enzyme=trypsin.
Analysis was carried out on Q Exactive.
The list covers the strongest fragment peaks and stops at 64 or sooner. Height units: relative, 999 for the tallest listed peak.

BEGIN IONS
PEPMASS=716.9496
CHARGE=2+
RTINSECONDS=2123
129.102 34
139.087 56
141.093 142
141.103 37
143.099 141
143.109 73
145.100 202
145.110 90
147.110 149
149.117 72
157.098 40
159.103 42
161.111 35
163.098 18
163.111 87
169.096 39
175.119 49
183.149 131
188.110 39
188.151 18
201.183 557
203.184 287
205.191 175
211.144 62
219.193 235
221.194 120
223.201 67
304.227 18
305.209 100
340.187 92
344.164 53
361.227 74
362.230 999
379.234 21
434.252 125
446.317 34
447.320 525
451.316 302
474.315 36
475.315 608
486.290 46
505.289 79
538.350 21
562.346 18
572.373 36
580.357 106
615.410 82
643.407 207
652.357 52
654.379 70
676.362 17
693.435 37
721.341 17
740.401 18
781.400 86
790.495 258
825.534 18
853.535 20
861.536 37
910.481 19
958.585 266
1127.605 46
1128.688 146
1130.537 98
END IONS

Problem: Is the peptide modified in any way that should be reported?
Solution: Yes, it has an iTRAQ 8-plex tag on the N-terminus and an iTRAQ 8-plex tag on K8.

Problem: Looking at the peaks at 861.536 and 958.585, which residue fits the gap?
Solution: Difference 97.049, in line with proline (P) (residue mass 97.053).

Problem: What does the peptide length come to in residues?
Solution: Peptide length = 8 residues.

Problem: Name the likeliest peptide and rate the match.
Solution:
#1 [iTRAQ8plex]-GLPAPIEK[iTRAQ8plex] (98%)

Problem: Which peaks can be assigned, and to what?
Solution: 451.316 = y1; 580.357 = y2; 693.435 = y3; 790.495 = y4; 861.536 = y5; 958.585 = y6; 362.230 = b1; 475.315 = b2; 572.373 = b3; 643.407 = b4; 853.535 = b6; 562.346 = y2-H2O; 447.320 = a2; 615.410 = a4; 141.103 = internal PA-CO; 169.096 = internal PA; 183.149 = internal LP-CO; 211.144 = internal LP; 340.187 = internal PIE; 379.234 = internal LPAP; 305.209 = whole tag

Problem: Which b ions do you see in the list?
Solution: b1, b2, b3, b4 and b6.

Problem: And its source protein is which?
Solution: Immunoglobulin heavy constant gamma 2 (IGHG2, P01859), residues 206 to 213; number of other genes with the same peptide: 1.